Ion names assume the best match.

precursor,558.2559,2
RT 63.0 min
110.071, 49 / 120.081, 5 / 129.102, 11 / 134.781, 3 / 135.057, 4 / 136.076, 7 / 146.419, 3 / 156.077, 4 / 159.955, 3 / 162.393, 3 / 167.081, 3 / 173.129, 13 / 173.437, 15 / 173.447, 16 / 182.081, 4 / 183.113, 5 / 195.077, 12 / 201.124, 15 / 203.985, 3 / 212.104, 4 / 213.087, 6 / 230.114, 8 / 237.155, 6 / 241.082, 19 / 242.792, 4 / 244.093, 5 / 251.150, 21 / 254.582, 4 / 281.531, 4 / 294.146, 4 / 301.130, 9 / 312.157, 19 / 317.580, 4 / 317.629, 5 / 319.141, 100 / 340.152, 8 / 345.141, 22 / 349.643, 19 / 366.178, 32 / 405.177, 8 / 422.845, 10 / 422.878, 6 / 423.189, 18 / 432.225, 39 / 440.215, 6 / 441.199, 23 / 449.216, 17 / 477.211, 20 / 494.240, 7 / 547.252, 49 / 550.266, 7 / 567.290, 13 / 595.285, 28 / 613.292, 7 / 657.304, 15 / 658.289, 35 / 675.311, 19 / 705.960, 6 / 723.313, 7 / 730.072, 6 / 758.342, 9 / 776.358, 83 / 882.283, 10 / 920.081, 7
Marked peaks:
m/z 110.07: H immonium
m/z 136.08: Y immonium
m/z 173.13: internal VT-28
m/z 182.08: y1
m/z 183.11: internal VT-18
m/z 201.12: internal VT
m/z 212.10: internal TQ-18
m/z 213.09: a2
m/z 230.11: internal TQ
m/z 241.08: b2
m/z 244.09: internal QD
m/z 251.15: internal LH
m/z 301.13: y2-18
m/z 312.16: a3
m/z 319.14: y2
m/z 340.15: b3
m/z 345.14: internal TQD
m/z 366.18: internal DLH
m/z 423.19: b4-18
m/z 432.23: y3
m/z 441.20: b4
m/z 494.24: internal QDLH
m/z 547.25: y4
m/z 657.30: y5-18
m/z 658.29: y5-17
m/z 675.31: y5
m/z 758.34: y6-18
m/z 776.36: y6
What it could be:
#1 (pyro)-QEVTQDLHY (confidence 99%)
Molecular formula: C49H70N12O18; Calculated monoisotopic mass: 1114.4931 Da; Precursor error: +3.7 ppm; Explained intensity: 69%; Cleavages seen: 7 of 8; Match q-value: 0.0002; Protein: Septin-2 (SEPTIN2, Q15019); Residues: 288-296; Species: Homo sapiens; Observed mass: 1114.497 Da; Order not fixed by the main ion series: Q1-E2

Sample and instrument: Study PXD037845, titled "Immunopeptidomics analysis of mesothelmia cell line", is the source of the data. The sample originates from Homo sapiens. No enzymatic digestion preceded the measurement of these peptides. Tandem mass spectra were obtained on Orbitrap Fusion.